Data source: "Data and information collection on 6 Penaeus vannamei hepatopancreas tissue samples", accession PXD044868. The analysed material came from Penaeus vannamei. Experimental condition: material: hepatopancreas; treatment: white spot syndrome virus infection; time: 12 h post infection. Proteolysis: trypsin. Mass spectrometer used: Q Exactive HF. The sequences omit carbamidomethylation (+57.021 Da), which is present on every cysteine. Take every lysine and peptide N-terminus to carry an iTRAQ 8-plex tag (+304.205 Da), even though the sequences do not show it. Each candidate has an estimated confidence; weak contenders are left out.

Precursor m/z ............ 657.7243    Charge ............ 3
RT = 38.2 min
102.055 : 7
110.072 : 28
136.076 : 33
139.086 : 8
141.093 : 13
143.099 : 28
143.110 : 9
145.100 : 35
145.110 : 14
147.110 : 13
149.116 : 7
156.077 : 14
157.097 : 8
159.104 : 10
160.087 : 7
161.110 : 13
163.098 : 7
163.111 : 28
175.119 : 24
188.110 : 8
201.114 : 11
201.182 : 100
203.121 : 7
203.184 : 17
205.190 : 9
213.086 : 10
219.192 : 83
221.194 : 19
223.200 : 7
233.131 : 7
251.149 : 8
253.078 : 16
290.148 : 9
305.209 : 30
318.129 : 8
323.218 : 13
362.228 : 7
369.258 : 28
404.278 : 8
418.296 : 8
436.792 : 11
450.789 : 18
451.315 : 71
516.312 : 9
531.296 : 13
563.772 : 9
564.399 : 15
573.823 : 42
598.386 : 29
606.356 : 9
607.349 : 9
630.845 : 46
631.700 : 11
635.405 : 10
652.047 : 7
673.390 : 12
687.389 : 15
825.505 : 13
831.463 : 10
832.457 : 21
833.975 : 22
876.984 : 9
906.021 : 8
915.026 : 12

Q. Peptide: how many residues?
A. Its length is 8 residues.

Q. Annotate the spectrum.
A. 451.315 is y1 +K; 598.386 is y2 +F; 825.505 is y4 +NI; 369.258 is b1^2 +K; 450.789 is b2^2 +Y; 516.312 is b3^2 +M; 573.823 is b4^2 +D; 630.845 is b5^2 +N; 687.389 is b6^2 +I; 652.047 is p-NH3^3; 136.076 is imm. Y; 305.209 is tag ion

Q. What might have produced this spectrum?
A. KYMDNIFK
Match probability: 0.99